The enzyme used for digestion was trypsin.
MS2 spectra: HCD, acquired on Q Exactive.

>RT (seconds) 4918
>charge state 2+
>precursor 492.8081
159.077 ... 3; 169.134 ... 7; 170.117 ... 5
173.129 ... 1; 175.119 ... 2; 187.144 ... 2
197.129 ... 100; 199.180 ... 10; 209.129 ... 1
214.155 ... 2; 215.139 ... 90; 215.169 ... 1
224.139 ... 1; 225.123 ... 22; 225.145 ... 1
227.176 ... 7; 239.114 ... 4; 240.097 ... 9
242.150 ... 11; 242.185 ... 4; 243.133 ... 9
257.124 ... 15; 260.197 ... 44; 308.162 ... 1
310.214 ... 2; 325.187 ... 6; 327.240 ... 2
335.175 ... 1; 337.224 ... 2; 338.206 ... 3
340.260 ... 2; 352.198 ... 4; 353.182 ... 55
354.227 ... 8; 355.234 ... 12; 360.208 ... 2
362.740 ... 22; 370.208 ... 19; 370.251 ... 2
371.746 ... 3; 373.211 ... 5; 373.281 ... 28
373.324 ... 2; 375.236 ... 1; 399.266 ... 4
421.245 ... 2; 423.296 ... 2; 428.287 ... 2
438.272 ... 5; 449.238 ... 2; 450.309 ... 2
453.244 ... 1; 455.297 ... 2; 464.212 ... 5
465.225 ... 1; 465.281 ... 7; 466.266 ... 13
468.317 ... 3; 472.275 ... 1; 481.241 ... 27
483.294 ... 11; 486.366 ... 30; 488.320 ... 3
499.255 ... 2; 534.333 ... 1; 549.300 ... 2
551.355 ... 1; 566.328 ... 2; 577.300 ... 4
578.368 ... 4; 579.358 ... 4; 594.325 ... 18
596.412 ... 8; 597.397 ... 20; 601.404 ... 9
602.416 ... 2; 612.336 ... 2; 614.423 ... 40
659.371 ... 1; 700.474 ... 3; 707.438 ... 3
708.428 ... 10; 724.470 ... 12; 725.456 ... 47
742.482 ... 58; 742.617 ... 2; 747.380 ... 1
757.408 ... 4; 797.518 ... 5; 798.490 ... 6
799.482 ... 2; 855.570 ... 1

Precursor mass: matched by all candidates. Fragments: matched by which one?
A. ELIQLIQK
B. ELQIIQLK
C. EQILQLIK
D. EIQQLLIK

Which one? D, EIQQLLIK.

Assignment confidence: firm, 99%
Assigned peaks: 199.180 is internal-LL-CO, 214.155 is internal-IQ-CO, 215.139 is a2, 225.123 is b2-H2O, 227.176 is internal-LL, 242.150 is internal-IQ, 242.185 is y2-H2O, 243.133 is b2, 257.124 is internal-QQ, 260.197 is y2, 340.260 is internal-LLI, 353.182 is b3-H2O, 355.234 is internal-QLL, 370.208 is internal-IQQ, 371.746 is y6++, 373.281 is y3, 428.287 is y7++, 468.317 is internal-QLLI, 481.241 is b4-H2O, 483.294 is internal-IQQL, 486.366 is y4, 499.255 is b4, 594.325 is b5-H2O, 597.397 is y5-NH3, 612.336 is b5, 614.423 is y5, 725.456 is y6-NH3, 742.482 is y6, 855.570 is y7